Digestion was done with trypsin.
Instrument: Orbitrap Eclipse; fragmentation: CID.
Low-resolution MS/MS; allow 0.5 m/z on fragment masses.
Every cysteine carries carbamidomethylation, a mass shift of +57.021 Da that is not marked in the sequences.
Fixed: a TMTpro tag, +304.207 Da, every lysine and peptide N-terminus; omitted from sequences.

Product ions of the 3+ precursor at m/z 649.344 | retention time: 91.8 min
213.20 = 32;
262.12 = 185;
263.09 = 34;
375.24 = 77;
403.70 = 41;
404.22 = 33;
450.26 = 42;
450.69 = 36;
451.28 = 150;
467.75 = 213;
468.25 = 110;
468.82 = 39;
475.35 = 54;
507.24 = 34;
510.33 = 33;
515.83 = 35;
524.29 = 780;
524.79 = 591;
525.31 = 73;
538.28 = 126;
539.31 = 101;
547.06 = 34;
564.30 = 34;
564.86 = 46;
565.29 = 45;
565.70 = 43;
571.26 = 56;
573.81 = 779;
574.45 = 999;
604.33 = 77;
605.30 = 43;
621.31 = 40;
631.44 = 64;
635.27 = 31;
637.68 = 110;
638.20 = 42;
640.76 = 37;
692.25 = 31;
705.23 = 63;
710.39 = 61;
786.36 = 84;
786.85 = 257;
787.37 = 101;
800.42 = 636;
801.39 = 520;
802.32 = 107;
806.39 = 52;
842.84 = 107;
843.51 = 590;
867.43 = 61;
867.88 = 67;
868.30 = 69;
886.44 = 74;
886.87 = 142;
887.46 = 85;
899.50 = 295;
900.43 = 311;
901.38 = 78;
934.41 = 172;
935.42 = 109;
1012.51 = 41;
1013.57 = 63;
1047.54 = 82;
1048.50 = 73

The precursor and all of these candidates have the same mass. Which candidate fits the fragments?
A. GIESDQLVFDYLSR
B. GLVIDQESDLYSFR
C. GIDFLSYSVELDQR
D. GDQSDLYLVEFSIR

(A)
Matched b and y fragment ions: 14 for A, 5 for B, 2 for C and 4 for D.

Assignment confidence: 99%
Peak assignments: 262.12 = y2; 375.24 = y3; 450.26 = y7(2+); 467.75 = b6(2+); 475.35 = b2; 524.29 = b7(2+); 538.28 = y4; 573.81 = b8(2+); 604.33 = b3; 635.27 = y5-H2O; 786.85 = b11(2+); 800.42 = y6; 806.39 = b5; 842.84 = b12(2+); 886.87 = b13(2+); 899.50 = y7; 934.41 = b6; 935.42 = b6 iso1; 1012.51 = y8; 1047.54 = b7